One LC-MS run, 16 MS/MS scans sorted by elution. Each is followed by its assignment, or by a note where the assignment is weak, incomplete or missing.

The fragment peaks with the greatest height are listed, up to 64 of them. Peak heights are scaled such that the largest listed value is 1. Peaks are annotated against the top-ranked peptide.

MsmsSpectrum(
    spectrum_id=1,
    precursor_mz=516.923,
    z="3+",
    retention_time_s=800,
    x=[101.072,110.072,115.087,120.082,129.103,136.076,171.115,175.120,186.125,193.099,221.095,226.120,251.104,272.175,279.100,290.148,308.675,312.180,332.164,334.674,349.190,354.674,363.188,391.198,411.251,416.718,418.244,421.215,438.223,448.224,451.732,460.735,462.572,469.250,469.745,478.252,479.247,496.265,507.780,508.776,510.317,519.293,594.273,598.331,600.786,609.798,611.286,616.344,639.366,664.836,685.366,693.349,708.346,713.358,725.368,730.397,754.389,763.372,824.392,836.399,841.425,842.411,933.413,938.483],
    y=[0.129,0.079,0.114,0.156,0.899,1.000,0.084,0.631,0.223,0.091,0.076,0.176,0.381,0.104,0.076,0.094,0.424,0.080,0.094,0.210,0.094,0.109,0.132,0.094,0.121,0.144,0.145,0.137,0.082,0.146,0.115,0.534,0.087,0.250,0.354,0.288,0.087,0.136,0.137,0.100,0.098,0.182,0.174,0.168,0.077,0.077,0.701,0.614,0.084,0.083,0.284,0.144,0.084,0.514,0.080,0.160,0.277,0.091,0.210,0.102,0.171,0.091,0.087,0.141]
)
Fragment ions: {"175.12": "y1 +R", "290.15": "y2 +D", "418.24": "y3 +K", "519.29": "y4 +T", "616.34": "y5 +P", "308.68": "y5²⁺", "713.36": "y6 +N[-17.0265]", "841.43": "y7 +Q", "421.22": "y7²⁺", "938.48": "y8 +P", "469.75": "y8²⁺", "496.27": "b4", "611.29": "b5 +D", "708.35": "b6 +P", "354.67": "b6²⁺", "836.40": "b7 +Q", "933.41": "b8 +N[-17.0265]", "598.33": "y5-H2O", "824.39": "y7-NH3", "460.74": "y8-H2O²⁺", "478.25": "b4-H2O", "186.13": "internal GK", "226.12": "internal PQ", "251.10": "internal YD-CO", "279.10": "internal YD", "349.19": "internal GKY", "101.07": "imm. Q", "120.08": "imm. F", "136.08": "imm. Y"}
Peptide candidates:
1. FGKYDPQN[-17.0265]PTKDR	moderate
2. FGKYDPQ[-17.0265]NPTKDR	very weak

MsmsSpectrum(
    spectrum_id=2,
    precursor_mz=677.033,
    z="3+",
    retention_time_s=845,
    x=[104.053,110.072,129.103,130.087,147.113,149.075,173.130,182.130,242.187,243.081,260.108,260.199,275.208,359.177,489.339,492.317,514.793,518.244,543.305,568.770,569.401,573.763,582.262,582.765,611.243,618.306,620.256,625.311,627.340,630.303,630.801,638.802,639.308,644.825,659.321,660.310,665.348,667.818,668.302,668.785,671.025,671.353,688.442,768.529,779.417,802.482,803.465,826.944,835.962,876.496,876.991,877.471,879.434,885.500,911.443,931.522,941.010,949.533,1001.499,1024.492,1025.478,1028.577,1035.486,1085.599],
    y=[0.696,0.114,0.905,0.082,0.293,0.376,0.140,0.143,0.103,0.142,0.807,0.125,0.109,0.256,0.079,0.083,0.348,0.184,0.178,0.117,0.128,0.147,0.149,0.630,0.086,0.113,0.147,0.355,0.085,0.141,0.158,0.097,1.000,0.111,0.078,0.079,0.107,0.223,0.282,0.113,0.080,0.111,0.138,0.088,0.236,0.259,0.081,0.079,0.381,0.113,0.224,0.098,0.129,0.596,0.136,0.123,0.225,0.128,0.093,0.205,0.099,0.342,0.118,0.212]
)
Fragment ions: {"147.11": "y1 +K", "275.21": "y2 +K", "489.34": "y4 +TL", "688.44": "y6 +AQ", "802.48": "y7 +N", "931.52": "y8 +E", "1028.58": "y9 +P", "514.79": "y9²⁺", "1085.60": "y10 +G", "543.31": "y10²⁺", "779.42": "y14²⁺", "835.96": "y15²⁺ +L", "885.50": "y16²⁺ +V", "949.53": "y17²⁺ +Q", "260.11": "b2 +MQ", "359.18": "b3 +V", "1001.50": "b9", "129.10": "y1-H2O", "130.09": "y1-NH3", "826.94": "y15-H2O²⁺", "876.50": "y16-H2O²⁺", "876.99": "y16-NH3²⁺", "941.01": "y17-NH3²⁺", "243.08": "b2-NH3", "671.03": "precursor-H2O³⁺", "671.35": "precursor-NH3³⁺", "242.19": "internal LK", "104.05": "imm. M"}
Peptide candidates:
1. MQVLKE[+14.0157]NSGPENAQTLKK	weak
2. MQVLK[+14.0157]ENSGPENAQTLKK	weak

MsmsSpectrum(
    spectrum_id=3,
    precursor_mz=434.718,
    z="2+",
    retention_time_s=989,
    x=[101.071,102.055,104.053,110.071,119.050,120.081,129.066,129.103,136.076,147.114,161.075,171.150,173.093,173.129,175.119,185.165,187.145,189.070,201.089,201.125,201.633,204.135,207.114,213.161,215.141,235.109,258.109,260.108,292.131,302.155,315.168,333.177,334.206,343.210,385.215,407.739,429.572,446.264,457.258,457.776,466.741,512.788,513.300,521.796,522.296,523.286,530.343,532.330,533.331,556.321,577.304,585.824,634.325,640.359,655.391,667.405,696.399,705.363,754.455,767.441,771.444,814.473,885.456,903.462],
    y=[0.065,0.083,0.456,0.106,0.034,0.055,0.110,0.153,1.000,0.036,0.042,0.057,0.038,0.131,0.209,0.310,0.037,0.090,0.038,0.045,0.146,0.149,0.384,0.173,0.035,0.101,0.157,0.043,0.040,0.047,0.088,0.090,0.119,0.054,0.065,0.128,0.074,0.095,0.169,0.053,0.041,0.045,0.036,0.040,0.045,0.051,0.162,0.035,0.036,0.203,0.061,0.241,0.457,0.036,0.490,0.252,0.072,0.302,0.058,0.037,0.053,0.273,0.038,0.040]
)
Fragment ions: {"147.11": "y1 +K", "204.14": "y2 +G", "333.18": "y3 +E", "446.26": "y4 +L", "577.30": "y5 +M", "634.33": "y6 +G", "705.36": "y7 +A", "235.11": "b2 +YA", "292.13": "b3 +G", "129.10": "y1-H2O", "315.17": "y3-H2O", "207.11": "a2", "260.11": "internal AGM", "302.16": "internal GML", "102.06": "imm. E", "104.05": "imm. M", "136.08": "imm. Y"}
Peptide candidates:
1. YAGMLEGK	very strong

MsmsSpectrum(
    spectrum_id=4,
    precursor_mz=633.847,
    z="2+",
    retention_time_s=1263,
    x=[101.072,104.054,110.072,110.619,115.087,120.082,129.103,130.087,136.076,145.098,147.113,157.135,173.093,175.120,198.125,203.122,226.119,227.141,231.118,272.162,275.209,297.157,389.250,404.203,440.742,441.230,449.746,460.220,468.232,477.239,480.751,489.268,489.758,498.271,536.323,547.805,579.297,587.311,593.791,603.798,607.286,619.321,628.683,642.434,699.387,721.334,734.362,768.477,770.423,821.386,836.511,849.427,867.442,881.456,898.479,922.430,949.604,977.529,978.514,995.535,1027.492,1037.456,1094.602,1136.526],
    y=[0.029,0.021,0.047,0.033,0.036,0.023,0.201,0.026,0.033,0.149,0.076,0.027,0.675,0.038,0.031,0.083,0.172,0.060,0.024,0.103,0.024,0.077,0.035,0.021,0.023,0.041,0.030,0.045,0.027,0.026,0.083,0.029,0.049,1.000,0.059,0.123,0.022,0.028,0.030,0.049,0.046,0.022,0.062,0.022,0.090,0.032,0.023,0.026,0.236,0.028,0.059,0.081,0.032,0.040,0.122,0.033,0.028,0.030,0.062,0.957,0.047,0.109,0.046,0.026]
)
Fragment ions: {"147.11": "y1 +K", "275.21": "y2 +K", "389.25": "y3 +N", "536.32": "y4 +F", "699.39": "y5 +Y", "770.42": "y6 +A", "898.48": "y7 +Q", "449.75": "y7²⁺", "995.54": "y8 +P", "498.27": "y8²⁺", "1094.60": "y9 +V", "547.81": "y9²⁺", "173.09": "b2 +TA", "272.16": "b3 +V", "129.10": "y1-H2O", "130.09": "y1-NH3", "881.46": "y7-NH3", "441.23": "y7-NH3²⁺", "978.51": "y8-NH3", "489.76": "y8-NH3²⁺", "145.10": "a2", "198.13": "internal PQ-CO", "226.12": "internal PQ", "297.16": "internal PQA", "460.22": "internal PQAY", "607.29": "internal PQAYF", "721.33": "internal PQAYFN", "101.07": "imm. Q", "120.08": "imm. F", "136.08": "imm. Y"}
Peptide candidates:
1. TAVPQAYFNKK	very strong

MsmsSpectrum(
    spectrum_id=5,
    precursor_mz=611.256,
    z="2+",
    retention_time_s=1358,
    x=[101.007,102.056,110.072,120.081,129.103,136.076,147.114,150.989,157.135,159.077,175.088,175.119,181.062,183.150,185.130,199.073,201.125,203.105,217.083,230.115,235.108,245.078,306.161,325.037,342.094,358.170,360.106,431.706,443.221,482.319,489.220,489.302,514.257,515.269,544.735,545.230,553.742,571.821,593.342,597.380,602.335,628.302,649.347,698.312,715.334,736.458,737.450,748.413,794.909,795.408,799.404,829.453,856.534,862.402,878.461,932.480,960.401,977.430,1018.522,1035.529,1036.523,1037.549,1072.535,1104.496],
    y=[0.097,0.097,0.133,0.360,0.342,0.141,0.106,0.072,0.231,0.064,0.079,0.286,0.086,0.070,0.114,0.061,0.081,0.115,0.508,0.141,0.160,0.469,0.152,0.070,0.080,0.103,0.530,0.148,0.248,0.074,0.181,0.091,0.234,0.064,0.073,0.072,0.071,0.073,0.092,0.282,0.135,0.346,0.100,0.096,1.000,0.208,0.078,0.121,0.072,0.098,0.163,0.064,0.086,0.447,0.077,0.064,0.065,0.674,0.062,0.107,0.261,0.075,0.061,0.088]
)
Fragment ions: {"175.12": "y1 +R", "306.16": "y2 +M", "443.22": "y3 +H", "514.26": "y4 +A", "628.30": "y5 +N", "715.33": "y6 +S", "358.17": "y6²⁺", "862.40": "y7 +F", "431.71": "y7²⁺", "977.43": "y8 +D", "489.22": "y8²⁺", "553.74": "y9²⁺ +E", "245.08": "b2 +DE", "360.11": "b3 +D", "698.31": "y6-NH3", "960.40": "y8-NH3", "544.74": "y9-H2O²⁺", "545.23": "y9-NH3²⁺", "342.09": "b3-H2O", "217.08": "a2", "235.11": "internal FS", "102.06": "imm. E", "110.07": "imm. H", "120.08": "imm. F"}
Peptide candidates:
1. DEDFSNAHMR	very strong

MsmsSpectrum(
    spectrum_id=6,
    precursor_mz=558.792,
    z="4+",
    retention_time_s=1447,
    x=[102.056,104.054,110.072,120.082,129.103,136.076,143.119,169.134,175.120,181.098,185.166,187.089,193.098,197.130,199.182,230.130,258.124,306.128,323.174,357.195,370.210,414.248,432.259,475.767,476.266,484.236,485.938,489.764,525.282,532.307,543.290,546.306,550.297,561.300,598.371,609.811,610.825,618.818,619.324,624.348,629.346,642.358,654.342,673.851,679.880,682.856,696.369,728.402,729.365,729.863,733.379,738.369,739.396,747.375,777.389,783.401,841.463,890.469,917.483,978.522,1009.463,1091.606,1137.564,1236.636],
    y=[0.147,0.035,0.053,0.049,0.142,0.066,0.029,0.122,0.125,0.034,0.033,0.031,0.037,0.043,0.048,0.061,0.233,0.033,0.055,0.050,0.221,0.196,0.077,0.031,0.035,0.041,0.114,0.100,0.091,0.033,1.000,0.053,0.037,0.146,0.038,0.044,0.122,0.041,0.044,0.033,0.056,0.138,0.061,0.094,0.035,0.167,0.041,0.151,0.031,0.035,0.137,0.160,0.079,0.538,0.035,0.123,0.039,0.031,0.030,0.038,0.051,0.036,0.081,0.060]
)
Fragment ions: -
Peptide candidates: no reliable match

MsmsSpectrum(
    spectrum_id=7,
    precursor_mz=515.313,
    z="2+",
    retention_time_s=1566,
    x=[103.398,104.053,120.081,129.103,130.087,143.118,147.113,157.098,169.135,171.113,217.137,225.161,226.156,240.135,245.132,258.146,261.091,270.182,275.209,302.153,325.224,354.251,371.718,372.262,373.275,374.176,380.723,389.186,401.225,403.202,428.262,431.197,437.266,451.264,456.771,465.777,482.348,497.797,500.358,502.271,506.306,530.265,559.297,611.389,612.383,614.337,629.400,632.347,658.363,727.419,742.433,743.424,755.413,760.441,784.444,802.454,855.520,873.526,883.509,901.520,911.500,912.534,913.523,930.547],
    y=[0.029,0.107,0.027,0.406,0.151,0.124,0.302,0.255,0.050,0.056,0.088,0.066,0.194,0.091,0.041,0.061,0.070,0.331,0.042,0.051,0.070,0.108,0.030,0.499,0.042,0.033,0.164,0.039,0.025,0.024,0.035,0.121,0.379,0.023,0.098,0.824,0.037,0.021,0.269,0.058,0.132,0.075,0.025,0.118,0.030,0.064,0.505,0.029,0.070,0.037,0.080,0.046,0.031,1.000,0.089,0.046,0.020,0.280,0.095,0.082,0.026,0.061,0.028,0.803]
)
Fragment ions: {"147.11": "y1 +K", "275.21": "y2 +K", "372.26": "y3 +P", "500.36": "y4 +K", "629.40": "y5 +E", "760.44": "y6 +M", "380.72": "y6²⁺", "873.53": "y7 +L", "437.27": "y7²⁺", "930.55": "y8 +G", "465.78": "y8²⁺", "157.10": "b2 +VG", "270.18": "b3 +L", "401.23": "b4 +M", "530.27": "b5 +E", "658.36": "b6 +K", "755.41": "b7 +P", "883.51": "b8 +K", "130.09": "y1-NH3", "354.25": "y3-H2O", "482.35": "y4-H2O", "611.39": "y5-H2O", "742.43": "y6-H2O", "371.72": "y6-H2O²⁺", "855.52": "y7-H2O", "428.26": "y7-H2O²⁺", "912.53": "y8-H2O", "913.52": "y8-NH3", "456.77": "y8-H2O²⁺", "129.10": "a2", "502.27": "a5", "727.42": "a7", "506.31": "precursor-H2O²⁺", "143.12": "internal GL-CO", "171.11": "internal GL", "217.14": "internal LM-CO", "226.16": "internal KP", "240.14": "internal EK-H2O", "245.13": "internal LM", "258.15": "internal EK", "261.09": "internal ME", "302.15": "internal GLM", "374.18": "internal LME", "389.19": "internal MEK", "431.20": "internal GLME", "104.05": "imm. M"}
Peptide candidates:
1. VGLMEKPKK	very strong

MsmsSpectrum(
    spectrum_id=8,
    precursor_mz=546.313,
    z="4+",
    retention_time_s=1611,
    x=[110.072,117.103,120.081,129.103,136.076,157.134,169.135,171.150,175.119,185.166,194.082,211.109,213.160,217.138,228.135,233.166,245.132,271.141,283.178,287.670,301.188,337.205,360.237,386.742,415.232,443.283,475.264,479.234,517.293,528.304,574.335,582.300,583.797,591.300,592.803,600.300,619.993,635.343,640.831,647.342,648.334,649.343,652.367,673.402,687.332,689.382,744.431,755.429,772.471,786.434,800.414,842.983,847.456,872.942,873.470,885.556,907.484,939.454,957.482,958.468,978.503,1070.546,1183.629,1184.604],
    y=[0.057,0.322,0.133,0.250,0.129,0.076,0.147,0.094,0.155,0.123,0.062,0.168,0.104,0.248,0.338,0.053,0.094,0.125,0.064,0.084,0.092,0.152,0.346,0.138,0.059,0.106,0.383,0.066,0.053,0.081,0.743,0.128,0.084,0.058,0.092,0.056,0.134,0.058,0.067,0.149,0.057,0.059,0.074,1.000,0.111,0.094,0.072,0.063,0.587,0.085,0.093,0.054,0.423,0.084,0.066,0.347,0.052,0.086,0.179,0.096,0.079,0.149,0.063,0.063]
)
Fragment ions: -
Peptide candidates: unassigned

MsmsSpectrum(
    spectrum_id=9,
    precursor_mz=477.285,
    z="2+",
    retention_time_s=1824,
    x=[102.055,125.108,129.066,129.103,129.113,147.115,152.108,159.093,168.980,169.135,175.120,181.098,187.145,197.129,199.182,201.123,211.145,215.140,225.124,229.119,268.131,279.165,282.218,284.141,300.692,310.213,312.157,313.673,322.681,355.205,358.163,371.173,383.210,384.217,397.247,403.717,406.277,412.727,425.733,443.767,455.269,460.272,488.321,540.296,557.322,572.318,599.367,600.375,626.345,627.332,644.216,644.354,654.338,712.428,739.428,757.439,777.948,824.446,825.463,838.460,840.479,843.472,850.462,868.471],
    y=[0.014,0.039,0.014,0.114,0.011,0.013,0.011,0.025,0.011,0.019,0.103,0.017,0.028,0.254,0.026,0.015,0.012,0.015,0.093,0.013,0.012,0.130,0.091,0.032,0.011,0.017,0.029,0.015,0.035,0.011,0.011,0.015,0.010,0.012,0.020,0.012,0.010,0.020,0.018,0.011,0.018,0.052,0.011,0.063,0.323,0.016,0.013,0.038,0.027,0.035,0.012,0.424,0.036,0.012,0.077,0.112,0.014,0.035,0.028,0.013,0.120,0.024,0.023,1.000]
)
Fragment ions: {"175.12": "y1 +R", "460.27": "y3 +WV", "557.32": "y4 +P", "279.17": "y4²⁺", "644.35": "y5 +S", "322.68": "y5²⁺", "757.44": "y6 +I", "840.48": "y7 +T[-18.0106]", "197.13": "b2 +LT[-18.0106]", "310.21": "b3 +I", "397.25": "b4 +S", "540.30": "y4-NH3", "626.35": "y5-H2O", "627.33": "y5-NH3", "313.67": "y5-H2O²⁺", "739.43": "y6-H2O", "169.14": "a2", "282.22": "a3", "201.12": "internal IS", "284.14": "internal PW", "371.17": "internal SPW", "383.21": "internal PWV", "129.11": "imm. R", "159.09": "imm. W"}
Peptide candidates:
1. LT[-18.0106]ISPWVR	strong

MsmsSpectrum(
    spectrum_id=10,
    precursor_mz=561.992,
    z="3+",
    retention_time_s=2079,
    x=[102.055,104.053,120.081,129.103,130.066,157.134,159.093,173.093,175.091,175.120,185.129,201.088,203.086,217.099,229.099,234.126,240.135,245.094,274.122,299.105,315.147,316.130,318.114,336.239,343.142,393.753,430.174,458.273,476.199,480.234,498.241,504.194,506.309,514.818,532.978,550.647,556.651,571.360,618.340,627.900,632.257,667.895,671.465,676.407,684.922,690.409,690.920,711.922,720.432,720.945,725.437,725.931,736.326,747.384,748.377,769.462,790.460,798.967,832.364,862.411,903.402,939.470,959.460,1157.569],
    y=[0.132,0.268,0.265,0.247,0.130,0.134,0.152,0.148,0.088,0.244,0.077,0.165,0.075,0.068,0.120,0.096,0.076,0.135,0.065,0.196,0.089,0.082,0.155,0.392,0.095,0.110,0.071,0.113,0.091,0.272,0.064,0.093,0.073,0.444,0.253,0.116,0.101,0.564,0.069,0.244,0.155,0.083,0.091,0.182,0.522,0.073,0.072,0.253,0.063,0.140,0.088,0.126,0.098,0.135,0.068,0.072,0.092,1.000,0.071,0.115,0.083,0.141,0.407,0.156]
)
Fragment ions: {"175.12": "y1 +R", "671.47": "y5", "336.24": "y5²⁺", "393.75": "y6²⁺ +D", "458.27": "y7²⁺ +E", "514.82": "y8²⁺ +L", "571.36": "y9²⁺ +L", "627.90": "y10²⁺ +L", "684.92": "y11²⁺ +N", "245.09": "b2 +N[-17.0265]F", "316.13": "b3 +A", "430.17": "b4 +N", "676.41": "y11-NH3²⁺", "711.92": "y12-NH3²⁺", "299.11": "b3-NH3", "217.10": "a2", "102.06": "imm. E", "120.08": "imm. F"}
Peptide candidates:
1. N[-17.0265]FANLLLEDVKIRR	moderate

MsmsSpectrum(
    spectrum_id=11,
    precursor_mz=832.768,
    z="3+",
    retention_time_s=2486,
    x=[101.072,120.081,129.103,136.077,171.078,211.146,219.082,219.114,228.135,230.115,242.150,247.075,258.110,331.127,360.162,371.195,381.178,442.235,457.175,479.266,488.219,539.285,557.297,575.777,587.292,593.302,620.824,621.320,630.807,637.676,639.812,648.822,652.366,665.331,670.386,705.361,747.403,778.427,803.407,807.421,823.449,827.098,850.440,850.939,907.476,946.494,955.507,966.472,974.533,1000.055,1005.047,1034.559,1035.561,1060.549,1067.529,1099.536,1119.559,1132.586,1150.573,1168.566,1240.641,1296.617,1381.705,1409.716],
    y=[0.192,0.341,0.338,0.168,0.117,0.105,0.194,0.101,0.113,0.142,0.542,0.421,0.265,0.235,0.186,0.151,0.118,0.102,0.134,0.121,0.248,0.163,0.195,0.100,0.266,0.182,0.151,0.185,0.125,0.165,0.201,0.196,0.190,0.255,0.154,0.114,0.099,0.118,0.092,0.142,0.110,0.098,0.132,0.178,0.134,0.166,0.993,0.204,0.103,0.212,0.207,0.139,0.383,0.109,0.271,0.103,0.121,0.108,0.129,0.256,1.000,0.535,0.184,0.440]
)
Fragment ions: {"479.27": "y5", "665.33": "y7 +GE", "1240.64": "y12", "620.82": "y12²⁺", "850.44": "y17²⁺", "955.51": "y19²⁺ +PL", "1005.05": "y20²⁺ +V", "247.08": "b2 +N[+0.9840]M", "360.16": "b3 +I", "488.22": "b4 +Q", "587.29": "b5 +V", "129.10": "y1-H2O", "946.49": "y19-H2O²⁺", "1060.55": "y21-NH3²⁺", "850.94": "b16-H2O²⁺", "907.48": "b17-H2O²⁺", "219.08": "a2", "827.10": "precursor-NH3³⁺", "557.30": "internal PLSGTT", "101.07": "imm. Q", "120.08": "imm. F", "621.32": "y12²⁺ iso1"}
Peptide candidates:
1. N[+0.9840]MIQVPLSGTTIPHEVIGEFGAGK	strong

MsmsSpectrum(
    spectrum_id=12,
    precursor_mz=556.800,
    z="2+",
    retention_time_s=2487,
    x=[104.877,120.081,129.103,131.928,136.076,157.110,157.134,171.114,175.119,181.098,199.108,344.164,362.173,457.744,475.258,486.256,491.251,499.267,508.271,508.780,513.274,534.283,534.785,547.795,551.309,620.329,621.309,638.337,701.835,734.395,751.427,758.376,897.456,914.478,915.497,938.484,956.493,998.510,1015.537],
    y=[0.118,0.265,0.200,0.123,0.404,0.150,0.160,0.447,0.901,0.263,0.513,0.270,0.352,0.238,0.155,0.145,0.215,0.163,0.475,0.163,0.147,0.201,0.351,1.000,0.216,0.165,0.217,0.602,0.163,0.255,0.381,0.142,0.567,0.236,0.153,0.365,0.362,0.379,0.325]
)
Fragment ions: {"175.12": "y1 +R", "551.31": "y4 +YGR", "638.34": "y5 +S", "751.43": "y6 +L", "914.48": "y7 +Y", "457.74": "y7²⁺", "1015.54": "y8 +T", "508.27": "y8²⁺", "199.11": "b2 +PT", "362.17": "b3 +Y", "475.26": "b4 +L", "938.48": "b8", "157.11": "y1-H2O", "534.28": "y4-NH3", "620.33": "y5-H2O", "621.31": "y5-NH3", "734.40": "y6-NH3", "897.46": "y7-NH3", "998.51": "y8-NH3", "499.27": "y8-H2O²⁺", "181.10": "b2-H2O", "344.16": "b3-H2O", "171.11": "a2", "547.80": "precursor-H2O²⁺", "136.08": "imm. Y"}
Peptide candidates:
1. PTYLSYGRR	very strong

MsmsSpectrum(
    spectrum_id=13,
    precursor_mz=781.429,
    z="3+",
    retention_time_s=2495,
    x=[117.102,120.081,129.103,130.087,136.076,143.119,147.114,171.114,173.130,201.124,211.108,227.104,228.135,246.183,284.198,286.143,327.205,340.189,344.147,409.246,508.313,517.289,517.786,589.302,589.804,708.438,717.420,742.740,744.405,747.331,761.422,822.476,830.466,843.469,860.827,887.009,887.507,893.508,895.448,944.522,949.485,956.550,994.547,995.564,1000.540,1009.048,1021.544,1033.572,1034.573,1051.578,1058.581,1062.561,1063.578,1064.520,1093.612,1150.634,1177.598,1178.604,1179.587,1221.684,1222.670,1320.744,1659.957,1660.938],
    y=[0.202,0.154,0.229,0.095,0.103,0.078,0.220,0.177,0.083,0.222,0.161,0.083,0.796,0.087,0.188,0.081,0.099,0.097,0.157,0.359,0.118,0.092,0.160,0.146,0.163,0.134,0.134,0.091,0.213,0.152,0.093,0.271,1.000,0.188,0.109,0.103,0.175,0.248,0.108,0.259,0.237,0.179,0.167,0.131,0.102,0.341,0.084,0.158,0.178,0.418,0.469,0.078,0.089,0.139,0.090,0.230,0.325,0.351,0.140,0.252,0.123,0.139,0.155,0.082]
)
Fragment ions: {"147.11": "y1 +K", "246.18": "y2 +V", "409.25": "y3 +Y", "508.31": "y4 +V", "708.44": "y6 +SL", "822.48": "y7 +N", "893.51": "y8 +A", "994.55": "y9 +T", "1051.58": "y10 +G", "171.11": "b2 +IG", "284.20": "b3 +L", "761.42": "b7", "949.49": "b9 +MG", "1062.56": "b10 +I", "1177.60": "b11 +D", "589.30": "b11²⁺", "129.10": "y1-H2O", "130.09": "y1-NH3", "1033.57": "y10-H2O", "517.29": "y10-H2O²⁺", "517.79": "y10-NH3²⁺", "744.41": "b7-NH3", "143.12": "a2", "1034.57": "a10", "286.14": "internal GID", "120.08": "imm. F", "136.08": "imm. Y", "589.80": "b11²⁺ iso1", "1178.60": "b11 iso1"}
Peptide candidates:
1. IGLFSKDMGIDLGTANSLVYVK picked at isotope +1	very strong

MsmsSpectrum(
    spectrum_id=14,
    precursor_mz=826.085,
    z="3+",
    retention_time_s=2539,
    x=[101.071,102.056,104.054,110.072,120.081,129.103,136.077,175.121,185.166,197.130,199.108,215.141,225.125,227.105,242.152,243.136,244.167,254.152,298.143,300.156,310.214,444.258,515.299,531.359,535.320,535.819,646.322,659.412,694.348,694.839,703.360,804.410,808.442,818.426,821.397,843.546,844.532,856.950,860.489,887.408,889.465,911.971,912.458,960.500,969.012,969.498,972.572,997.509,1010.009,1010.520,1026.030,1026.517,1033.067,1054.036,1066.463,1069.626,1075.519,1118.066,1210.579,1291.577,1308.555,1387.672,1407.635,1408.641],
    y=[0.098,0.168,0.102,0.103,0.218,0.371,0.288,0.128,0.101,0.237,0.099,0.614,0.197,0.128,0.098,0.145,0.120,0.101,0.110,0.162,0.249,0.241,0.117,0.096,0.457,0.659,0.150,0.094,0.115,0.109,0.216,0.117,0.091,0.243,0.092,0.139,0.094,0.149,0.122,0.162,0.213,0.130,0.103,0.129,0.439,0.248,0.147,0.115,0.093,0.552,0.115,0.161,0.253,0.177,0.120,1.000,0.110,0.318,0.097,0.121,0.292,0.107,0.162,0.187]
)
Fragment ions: {"531.36": "y5", "659.41": "y6 +Q", "843.55": "y8 +AL", "972.57": "y9 +E", "1069.63": "y10 +P", "535.32": "y10²⁺", "911.97": "y17²⁺", "1010.01": "y19²⁺ +PV", "243.14": "b2 +EL", "300.16": "b3 +G", "1308.56": "b13", "1407.64": "b14 +V", "129.10": "y1-H2O", "225.13": "b2-H2O", "102.06": "a1", "215.14": "a2", "242.15": "internal LGA", "254.15": "internal PVG", "298.14": "internal PEA", "101.07": "imm. Q", "104.05": "imm. M", "1408.64": "b14 iso1"}
Peptide candidates:
1. ELGASPVGMPMSEVPEALQTGIIK + a sodium ion in place of a proton (+21.982 Da) (site open)	weak

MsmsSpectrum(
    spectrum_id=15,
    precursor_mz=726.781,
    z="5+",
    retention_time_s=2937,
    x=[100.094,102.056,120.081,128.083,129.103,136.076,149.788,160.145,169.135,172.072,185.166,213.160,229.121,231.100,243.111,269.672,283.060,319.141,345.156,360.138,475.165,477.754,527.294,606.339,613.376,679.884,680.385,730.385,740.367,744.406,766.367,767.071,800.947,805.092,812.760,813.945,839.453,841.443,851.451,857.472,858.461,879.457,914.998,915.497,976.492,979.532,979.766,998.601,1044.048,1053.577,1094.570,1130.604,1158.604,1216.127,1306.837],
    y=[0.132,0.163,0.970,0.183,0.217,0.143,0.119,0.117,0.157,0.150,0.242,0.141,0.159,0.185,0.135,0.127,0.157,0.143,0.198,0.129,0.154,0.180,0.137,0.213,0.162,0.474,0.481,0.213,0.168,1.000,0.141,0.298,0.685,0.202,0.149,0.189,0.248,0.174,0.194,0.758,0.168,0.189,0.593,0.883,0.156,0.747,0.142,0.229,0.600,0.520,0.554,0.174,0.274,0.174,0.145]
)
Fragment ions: {"841.44": "y8", "606.34": "y11²⁺ +LEK", "679.88": "y12²⁺ +F", "744.41": "y13²⁺ +E", "800.95": "y14²⁺ +L", "857.47": "y15²⁺ +I", "915.00": "y16²⁺ +D", "979.53": "y17²⁺ +E", "1044.05": "y18²⁺ +E", "1094.57": "y19²⁺ +T", "1158.60": "y21²⁺ +GA", "213.16": "b2 +VL", "477.75": "b9²⁺", "1053.58": "b10 +V", "527.29": "b10²⁺", "839.45": "b8-H2O", "185.17": "a2", "172.07": "internal NG", "229.12": "internal DI", "231.10": "internal TE", "243.11": "internal NGA", "319.14": "internal FNG", "102.06": "imm. E", "120.08": "imm. F", "136.08": "imm. Y", "680.39": "y12²⁺ iso1", "915.50": "y16²⁺ iso1"}
Peptide candidates:
1. VLGYHVSTPVFNGATEEDILEFLEKAGLPRDGK[+27.9949]	very weak

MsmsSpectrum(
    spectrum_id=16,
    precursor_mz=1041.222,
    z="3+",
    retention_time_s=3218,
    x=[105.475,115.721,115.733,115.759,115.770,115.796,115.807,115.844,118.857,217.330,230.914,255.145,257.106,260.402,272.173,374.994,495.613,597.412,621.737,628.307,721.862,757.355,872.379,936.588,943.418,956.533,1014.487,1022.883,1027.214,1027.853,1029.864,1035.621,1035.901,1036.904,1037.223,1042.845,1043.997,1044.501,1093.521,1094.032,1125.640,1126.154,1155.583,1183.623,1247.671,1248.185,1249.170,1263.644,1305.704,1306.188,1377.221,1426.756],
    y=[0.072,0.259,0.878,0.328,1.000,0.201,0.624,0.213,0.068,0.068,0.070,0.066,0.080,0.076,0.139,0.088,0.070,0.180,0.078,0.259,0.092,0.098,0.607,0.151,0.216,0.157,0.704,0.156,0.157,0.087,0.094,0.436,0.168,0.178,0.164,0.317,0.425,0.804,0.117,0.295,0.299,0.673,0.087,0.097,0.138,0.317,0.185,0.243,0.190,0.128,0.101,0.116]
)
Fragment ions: -
Peptide candidates: none found

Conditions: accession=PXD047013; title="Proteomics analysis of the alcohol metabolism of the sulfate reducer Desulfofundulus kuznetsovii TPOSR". The analysed material came from Desulfofundulus sp. TPOSR. Experimental condition: strain: TPOSR (DSM 110707); genome: GCF_011393055.1; material: cells; treatment: lactate (20 mM) as electron donor; time: mid-exponential phase. Cleavage enzyme: trypsin. Precursors were fragmented using HCD; instrument: Orbitrap Exploris 480.